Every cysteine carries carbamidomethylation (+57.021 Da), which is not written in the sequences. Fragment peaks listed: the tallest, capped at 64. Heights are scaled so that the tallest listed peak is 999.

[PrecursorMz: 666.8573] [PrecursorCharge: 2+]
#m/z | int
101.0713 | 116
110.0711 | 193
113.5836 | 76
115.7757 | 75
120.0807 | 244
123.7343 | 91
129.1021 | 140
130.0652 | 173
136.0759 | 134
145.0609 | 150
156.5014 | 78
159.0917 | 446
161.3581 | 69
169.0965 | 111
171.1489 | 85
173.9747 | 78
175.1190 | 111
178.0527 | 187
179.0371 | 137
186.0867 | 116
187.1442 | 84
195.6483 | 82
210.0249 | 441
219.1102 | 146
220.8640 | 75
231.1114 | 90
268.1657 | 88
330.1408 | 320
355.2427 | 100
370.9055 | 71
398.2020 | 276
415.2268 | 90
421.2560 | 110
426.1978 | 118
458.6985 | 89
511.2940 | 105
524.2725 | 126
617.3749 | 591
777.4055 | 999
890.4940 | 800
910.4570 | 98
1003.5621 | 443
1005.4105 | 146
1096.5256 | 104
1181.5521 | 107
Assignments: y6 (777.4055) | y7 (890.4940) | y5 (617.3749) | b4 (330.1408) | imm(F) (120.0807) | b2 (145.0609) | b5-NH3 (426.1978) | internal GQ (186.0867) | imm(Q) (101.0713) | y1 (175.1190) | y3 (421.2560)
Ranked matches: {"SGGQLLCPVVFR": 0.99}
Modifications: only the fixed ones
Elemental formula: C59H97N17O16S
Theoretical neutral mass: 1331.7020 Da
Precursor mass error: -1.5 ppm
Matched intensity: 43%
Neutral mass: 1331.700 Da

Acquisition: Species in the dataset: Leishmania tarentolae and Trypanosoma cruzi cruzi. Tandem mass spectra were obtained on Q Exactive.